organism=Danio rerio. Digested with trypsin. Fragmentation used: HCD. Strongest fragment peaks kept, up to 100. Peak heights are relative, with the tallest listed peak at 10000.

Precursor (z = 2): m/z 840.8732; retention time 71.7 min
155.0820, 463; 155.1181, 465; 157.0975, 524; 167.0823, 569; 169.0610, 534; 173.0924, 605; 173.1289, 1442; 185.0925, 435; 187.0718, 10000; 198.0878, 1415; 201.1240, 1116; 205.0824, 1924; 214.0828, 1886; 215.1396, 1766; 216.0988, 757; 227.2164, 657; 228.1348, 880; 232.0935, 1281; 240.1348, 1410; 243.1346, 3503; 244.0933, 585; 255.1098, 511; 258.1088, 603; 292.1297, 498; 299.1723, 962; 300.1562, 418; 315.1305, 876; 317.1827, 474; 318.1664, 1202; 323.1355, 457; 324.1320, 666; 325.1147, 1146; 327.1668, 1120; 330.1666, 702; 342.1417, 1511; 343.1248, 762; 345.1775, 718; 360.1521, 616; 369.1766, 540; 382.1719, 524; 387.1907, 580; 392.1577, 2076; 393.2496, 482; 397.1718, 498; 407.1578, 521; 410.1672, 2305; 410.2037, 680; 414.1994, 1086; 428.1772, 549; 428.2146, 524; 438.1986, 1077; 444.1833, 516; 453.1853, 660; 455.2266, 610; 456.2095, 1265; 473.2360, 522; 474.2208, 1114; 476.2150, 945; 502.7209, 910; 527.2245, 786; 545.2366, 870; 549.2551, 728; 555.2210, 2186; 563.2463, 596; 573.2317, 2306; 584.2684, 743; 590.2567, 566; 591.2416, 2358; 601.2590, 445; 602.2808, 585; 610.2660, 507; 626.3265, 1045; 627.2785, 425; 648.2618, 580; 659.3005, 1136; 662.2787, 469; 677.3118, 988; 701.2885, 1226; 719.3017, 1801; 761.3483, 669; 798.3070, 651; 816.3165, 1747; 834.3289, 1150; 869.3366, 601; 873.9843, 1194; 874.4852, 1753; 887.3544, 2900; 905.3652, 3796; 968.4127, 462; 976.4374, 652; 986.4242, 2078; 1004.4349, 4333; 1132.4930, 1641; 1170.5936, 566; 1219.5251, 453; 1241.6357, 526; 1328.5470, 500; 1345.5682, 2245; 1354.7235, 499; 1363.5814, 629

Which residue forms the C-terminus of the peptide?
It is glycine (G).

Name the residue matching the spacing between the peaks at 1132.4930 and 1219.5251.
Gap 87.0321: serine (S), residue mass 87.0320.

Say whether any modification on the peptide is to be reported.
No modification to report.

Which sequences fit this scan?
EGGPSYQDAVQSGSLEG [99%]

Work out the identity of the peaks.
b2 = 187.0718, b10 = 1004.4349, b9 = 905.3652, internal LE = 243.1346, b9-H2O = 887.3544, b6 = 591.2416, b6-H2O = 573.2317, b5-H2O = 410.1672, b14-H2O = 1345.5682, b10-H2O = 986.4242, y2 = 205.0824, internal SGS-H2O = 214.0828, b7 = 719.3017, internal LE-CO = 215.1396, b8-H2O = 816.3165, b11 = 1132.4930, internal SL-CO = 173.1289, internal SGS = 232.0935, b7-H2O = 701.2885, y3 = 318.1664, b8 = 834.3289, y7-H2O = 659.3005, internal SL = 201.1240, internal QDAV = 414.1994, y7 = 677.3118, internal AVQ = 299.1723, internal PSYQ = 476.2150, internal VQ = 228.1348, internal QDA = 315.1305, a3 = 216.0988, y6 = 549.2551, internal SGSL = 345.1775, internal SLE = 330.1666, a10 = 976.4374, b14 = 1363.5814, internal QSGS = 360.1521, a6 = 563.2463, b3 = 244.0933, y4-H2O = 387.1907, internal PS-H2O = 167.0823, b5 = 428.1772, b2-H2O = 169.0610, internal PS-CO = 157.0975, internal YQD = 407.1578, internal YQ = 292.1297, internal PSYQDA = 662.2787, internal GP = 155.0820, b4-H2O = 323.1355, b12 = 1219.5251, internal PS = 185.0925, y3-H2O = 300.1562

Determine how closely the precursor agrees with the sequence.
Since the calculated m/z is 840.8710, the error works out to +2.6 ppm.

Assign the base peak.
That's b2 at m/z 187.0718, in other words the first 2 residues (EG), charge 1+.